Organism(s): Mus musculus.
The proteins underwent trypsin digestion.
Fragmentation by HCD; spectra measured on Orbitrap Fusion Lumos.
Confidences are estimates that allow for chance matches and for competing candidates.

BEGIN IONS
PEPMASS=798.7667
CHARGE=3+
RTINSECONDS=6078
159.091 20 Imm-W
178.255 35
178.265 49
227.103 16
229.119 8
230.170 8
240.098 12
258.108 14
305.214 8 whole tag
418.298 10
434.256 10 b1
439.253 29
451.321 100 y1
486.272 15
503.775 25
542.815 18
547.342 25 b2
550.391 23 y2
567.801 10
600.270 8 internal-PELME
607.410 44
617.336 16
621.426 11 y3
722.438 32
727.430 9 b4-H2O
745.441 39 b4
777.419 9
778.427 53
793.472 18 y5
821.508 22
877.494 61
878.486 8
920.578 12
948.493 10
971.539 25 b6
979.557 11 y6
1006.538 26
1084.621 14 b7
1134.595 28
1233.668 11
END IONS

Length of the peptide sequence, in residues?
Residues: 16.

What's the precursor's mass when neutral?
Subtract 1.00728 from the m/z and multiply the result by 3: 2393.278 Da.

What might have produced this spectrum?
1. [TMTpro]-ELPTPELMEAWGDAVK[TMTpro] (0.99)

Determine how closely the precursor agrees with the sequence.
Compared with the calculated m/z (798.7672), the error amounts to -0.6 ppm.

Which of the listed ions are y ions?
y1, y2, y3, y5 and y6.

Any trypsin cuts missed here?
None present.

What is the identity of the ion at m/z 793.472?
m/z 793.472 = y5; the last 5 residues (GDAVK), charge 1+.